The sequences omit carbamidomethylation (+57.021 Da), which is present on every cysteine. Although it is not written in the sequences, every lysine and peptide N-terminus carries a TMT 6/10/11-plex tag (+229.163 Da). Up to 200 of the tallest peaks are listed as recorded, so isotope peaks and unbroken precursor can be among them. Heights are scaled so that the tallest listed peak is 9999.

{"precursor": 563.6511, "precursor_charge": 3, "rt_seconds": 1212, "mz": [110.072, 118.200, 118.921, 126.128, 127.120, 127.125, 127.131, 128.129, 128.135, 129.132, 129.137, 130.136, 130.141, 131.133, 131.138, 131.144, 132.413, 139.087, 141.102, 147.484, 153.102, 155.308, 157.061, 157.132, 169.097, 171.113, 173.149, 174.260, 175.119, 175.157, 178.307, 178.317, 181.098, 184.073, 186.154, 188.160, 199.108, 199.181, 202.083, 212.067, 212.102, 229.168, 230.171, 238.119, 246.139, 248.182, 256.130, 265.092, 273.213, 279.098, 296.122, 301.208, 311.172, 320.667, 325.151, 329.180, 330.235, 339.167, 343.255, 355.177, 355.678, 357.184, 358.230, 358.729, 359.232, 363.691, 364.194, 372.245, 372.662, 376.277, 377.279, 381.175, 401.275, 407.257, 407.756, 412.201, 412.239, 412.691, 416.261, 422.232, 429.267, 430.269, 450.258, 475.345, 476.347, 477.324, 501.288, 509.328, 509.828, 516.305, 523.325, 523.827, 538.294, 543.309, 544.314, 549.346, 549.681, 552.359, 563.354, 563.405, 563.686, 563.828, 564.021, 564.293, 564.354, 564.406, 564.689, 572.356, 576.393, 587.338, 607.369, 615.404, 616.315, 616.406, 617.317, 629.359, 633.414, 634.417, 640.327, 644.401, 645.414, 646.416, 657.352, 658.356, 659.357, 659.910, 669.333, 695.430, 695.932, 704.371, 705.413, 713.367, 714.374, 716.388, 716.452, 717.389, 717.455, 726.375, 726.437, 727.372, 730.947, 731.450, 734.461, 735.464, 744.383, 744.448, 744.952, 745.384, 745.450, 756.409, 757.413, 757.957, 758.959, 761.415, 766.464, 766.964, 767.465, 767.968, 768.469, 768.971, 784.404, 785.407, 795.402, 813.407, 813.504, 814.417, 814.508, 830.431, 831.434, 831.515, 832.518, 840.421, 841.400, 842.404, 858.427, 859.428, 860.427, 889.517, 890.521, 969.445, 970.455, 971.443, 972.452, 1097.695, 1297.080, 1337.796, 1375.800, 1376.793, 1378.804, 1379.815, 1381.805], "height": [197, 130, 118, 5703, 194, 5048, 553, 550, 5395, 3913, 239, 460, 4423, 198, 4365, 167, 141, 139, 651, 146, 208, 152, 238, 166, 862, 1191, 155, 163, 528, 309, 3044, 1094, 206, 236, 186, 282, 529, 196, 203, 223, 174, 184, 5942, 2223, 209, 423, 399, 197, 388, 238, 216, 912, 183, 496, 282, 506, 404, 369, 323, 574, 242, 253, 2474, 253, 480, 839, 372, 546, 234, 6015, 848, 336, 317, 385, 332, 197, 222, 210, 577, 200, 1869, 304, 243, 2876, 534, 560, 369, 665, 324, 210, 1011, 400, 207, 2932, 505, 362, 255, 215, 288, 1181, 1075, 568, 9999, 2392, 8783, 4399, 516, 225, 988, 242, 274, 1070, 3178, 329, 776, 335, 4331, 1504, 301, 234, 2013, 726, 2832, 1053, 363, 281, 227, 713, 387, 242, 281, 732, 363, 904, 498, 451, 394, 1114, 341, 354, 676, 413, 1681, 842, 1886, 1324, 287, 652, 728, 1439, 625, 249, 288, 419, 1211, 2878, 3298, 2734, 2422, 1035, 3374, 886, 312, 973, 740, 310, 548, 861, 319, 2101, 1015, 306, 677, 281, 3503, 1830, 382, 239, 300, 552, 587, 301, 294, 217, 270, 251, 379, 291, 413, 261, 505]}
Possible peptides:
  QANNSNPTGTVK - 99%
Calculated monoisotopic mass: 1687.9259 Da | Error: +3.3 ppm | Explained intensity: 51% | Cleavages seen: 11 of 11 | Neutral mass: 1687.931 Da
Annotation: y1 376.277 | tag ion 230.171 | tag reporter 126.128 | tag reporter 128.135 | tag reporter 127.125 | tag reporter 130.141 | tag reporter 131.138 | y4 633.414 | tag reporter 129.132 | b6 858.427 | b3 543.309 | y2 475.345 | b4 657.352 | b1 358.230 | internal PTG-H2O 238.119 | y6 831.515 | b5 744.383 | b2 429.267 | b6 M+1 859.428 | y5 734.461 | y4 M+1 634.417 | internal PT-CO 171.113 | b5-H2O 726.375 | y4-H2O 615.404 | b4 M+1 658.356 | y6 M+1 832.518 | y3 576.393 | a5 716.388 | a6 830.431 | y1 M+1 377.279 | y5 M+1 735.464 | y6-H2O 813.504 | b6-NH3 841.400 | b5 M+1 745.384 | y6++ 416.261 | tag reporter 127.131 | tag reporter 128.129 | y6-H2O M+1 814.508 | y2 M+1 476.347 | internal PT 199.108 | b3 M+1 544.314 | y5-H2O 716.452 | b1 M+1 359.232 | tag reporter 130.136 | a5 M+1 717.389 | a1 330.235 | internal PTG 256.130 | y5-H2O M+1 717.455 | y6-H2O++ 407.257 | b6 M+2 860.427 | b4 M+2 659.357 | b5-H2O M+1 727.372 | a4 629.359 | y6-H2O++ M+1 407.756 | y4-H2O M+1 616.406 | a6 M+1 831.434 | a2 401.275 | b6-H2O 840.421 | b2 M+1 430.269 | b4-NH3 640.327 | b6-NH3 M+1 842.404 | tag reporter 129.137 | internal NS-H2O 184.073 | b2-NH3 412.239 | internal PT-H2O 181.098 | internal NS 202.083 | tag reporter 131.133 | tag reporter 127.120 | internal NP 212.102 | tag reporter 131.144

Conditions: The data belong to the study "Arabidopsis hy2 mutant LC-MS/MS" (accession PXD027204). The specimen is from Arabidopsis thaliana. The sample: strain: Col-4; material: seedlings; genotype: wild type; medium: half-strength Murashige and Skoog, 1% sucrose, agar; fraction: 5. enzyme=trypsin. Peptides were fragmented with HCD and the spectra were recorded on Orbitrap Fusion Lumos.